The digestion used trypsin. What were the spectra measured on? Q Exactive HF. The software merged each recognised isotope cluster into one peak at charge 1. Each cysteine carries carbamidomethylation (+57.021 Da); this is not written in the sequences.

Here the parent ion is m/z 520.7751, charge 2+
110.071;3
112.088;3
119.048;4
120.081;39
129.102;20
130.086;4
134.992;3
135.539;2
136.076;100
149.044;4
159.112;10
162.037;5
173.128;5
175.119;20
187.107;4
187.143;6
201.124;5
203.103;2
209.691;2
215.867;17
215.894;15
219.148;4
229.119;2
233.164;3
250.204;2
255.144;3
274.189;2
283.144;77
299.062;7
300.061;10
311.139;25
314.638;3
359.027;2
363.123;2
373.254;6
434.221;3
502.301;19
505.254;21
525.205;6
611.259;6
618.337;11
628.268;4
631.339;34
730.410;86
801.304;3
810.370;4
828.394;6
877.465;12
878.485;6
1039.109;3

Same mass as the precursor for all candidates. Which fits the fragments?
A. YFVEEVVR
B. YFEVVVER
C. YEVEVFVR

YFVEEVVR, choice A. Matching b and y ions: 8 for A, 5 for B and 3 for C.

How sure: 99%
Annotation: [(112.09, "immonium R-NH3"), (120.08, "immonium F"), (136.08, "immonium Y"), (175.12, "y1"), (201.12, "int(VE-CO)"), (229.12, "int(VE)"), (274.19, "y2"), (283.14, "a2"), (311.14, "b2"), (373.25, "y3"), (502.30, "y4"), (631.34, "y5"), (730.41, "y6"), (877.47, "y7")]